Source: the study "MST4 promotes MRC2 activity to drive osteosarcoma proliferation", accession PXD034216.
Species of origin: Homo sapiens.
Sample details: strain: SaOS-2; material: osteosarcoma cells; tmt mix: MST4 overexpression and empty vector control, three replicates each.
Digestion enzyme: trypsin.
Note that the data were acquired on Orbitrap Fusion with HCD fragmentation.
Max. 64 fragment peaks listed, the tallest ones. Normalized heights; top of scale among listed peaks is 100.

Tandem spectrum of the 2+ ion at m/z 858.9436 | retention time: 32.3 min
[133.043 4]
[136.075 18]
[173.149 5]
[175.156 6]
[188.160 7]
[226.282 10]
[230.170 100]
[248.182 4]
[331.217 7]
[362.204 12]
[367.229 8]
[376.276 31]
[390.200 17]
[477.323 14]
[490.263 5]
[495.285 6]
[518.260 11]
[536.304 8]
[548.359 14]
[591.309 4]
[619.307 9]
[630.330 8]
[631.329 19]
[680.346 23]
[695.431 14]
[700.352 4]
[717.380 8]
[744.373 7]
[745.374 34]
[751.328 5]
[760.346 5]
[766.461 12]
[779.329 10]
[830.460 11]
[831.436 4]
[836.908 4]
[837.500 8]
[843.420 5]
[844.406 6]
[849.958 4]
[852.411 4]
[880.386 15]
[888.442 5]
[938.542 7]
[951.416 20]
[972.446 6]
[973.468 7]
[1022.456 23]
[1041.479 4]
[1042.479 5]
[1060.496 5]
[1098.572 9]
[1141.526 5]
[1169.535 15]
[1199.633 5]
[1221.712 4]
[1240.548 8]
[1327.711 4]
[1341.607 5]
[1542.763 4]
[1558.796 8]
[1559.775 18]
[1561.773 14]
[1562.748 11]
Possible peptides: {"[+229.1629]-C[+57.0215]QTC[+57.0215]TAAFATK[+229.1629]": 0.99}
Chemical formula: C67[13C]8H123N17[15N]2O22S2
Calculated monoisotopic mass: 1715.8741 Da
Share of listed intensity explained: 54%
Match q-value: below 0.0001
From protein: Vascular endothelial zinc finger 1 (VEZF1, Q14119)
Peaks accounted for:
133.043,immonium C(cam)
230.170,whole tag
362.204,a1
376.276,y1
390.200,b1
477.323,y2
490.263,a2
518.260,b2
548.359,y3
591.309,a3
619.307,b3
695.431,y4
766.461,y5
779.329,b4
837.500,y6
880.386,b5
938.542,y7
951.416,b6
1022.456,b7
1098.572,y8
1141.526,a8
1169.535,b8
1199.633,y9
1240.548,b9
1327.711,y10
1341.607,b10